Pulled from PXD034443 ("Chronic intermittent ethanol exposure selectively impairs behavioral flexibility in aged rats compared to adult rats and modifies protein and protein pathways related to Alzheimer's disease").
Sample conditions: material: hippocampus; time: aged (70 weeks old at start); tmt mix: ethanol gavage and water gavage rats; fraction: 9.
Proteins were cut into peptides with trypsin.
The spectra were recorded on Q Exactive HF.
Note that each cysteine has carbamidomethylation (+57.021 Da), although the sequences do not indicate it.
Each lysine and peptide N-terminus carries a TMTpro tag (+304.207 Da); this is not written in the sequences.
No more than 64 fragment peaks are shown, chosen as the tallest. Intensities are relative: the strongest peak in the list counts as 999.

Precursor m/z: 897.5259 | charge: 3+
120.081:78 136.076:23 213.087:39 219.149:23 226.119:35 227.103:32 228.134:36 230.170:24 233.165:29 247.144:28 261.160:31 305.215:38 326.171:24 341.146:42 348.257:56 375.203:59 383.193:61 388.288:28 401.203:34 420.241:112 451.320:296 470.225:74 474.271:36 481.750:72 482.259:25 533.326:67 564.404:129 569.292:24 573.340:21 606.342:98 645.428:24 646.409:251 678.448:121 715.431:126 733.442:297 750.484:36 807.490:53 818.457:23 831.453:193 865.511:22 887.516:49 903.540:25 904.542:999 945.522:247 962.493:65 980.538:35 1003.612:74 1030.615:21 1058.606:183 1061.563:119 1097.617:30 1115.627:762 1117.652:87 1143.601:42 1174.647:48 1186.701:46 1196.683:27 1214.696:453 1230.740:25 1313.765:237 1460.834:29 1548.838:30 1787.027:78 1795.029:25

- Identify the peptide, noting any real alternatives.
  N[Deamidated]LISPDLGVVFLNVPENLK
Chance of being right: 0.99

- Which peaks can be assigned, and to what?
  imm. F at 120.08 | PD internal at 213.09 | VF-CO internal at 219.15 | PE internal at 227.10 | LN internal at 228.13 | FL-CO internal at 233.17 | VF internal at 247.14 | FL internal at 261.16 | whole tag at 305.22 | PDL internal at 326.17 | PEN internal at 341.15 | FLN internal at 375.20 | PDLG internal at 383.19 | b1 at 420.24 | y1 at 451.32 | VFLN internal at 474.27 | PDLGV internal at 482.26 | b2 at 533.33 | y2 at 564.40 | b3 at 646.41 | y3 at 678.45 | b4-H2O at 715.43 | b4 at 733.44 | y4 at 807.49 | y5-NH3 at 887.52 | y5 at 904.54 | b6 at 945.52 | y6 at 1003.61 | a7 at 1030.62 | b7 at 1058.61 | b8-H2O at 1097.62 | b8 at 1115.63 | y7 at 1117.65 | a9 at 1186.70 | b9-H2O at 1196.68 | b9 at 1214.70 | y8 at 1230.74 | b10 at 1313.77 | b11 at 1460.83 | b14 at 1787.03

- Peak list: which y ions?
  y1, y2, y3, y4, y5, y6, y7 and y8.

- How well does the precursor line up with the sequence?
  m/z (calc) = 897.5257; error = +0.3 ppm.